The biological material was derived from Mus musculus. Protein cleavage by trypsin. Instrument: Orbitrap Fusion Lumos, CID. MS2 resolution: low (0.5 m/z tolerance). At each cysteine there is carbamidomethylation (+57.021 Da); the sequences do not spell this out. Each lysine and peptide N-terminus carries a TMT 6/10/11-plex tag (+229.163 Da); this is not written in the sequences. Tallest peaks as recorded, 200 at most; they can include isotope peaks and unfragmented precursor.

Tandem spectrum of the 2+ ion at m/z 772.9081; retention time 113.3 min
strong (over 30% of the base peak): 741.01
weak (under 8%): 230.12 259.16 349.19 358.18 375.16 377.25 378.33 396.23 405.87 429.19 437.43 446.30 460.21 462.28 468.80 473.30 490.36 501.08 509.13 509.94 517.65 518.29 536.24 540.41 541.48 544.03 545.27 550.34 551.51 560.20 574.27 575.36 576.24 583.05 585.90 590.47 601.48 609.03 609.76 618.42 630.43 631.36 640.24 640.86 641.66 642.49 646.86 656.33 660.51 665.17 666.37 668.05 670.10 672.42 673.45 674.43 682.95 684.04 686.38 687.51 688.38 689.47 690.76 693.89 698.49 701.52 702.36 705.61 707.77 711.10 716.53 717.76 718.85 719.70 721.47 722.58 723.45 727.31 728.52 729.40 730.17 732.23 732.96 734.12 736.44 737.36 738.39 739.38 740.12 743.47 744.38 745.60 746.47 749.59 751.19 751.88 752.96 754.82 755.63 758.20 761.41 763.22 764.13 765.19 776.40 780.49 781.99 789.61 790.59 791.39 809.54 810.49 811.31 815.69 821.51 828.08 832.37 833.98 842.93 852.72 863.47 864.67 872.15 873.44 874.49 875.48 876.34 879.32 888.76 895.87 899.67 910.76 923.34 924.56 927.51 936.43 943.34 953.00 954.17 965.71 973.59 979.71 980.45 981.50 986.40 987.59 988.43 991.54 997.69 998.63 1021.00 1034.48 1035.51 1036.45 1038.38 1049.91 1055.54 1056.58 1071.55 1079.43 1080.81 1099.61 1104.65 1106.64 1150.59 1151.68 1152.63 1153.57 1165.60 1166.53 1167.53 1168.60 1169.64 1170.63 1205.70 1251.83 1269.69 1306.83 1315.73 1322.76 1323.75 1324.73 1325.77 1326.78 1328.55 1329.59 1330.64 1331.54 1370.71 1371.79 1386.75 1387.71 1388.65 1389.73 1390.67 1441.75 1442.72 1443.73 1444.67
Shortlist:
1. FLQM(ox)NGYAVTR, 60%
Measured neutral mass: 1543.802 Da
Peak assignments: no assignments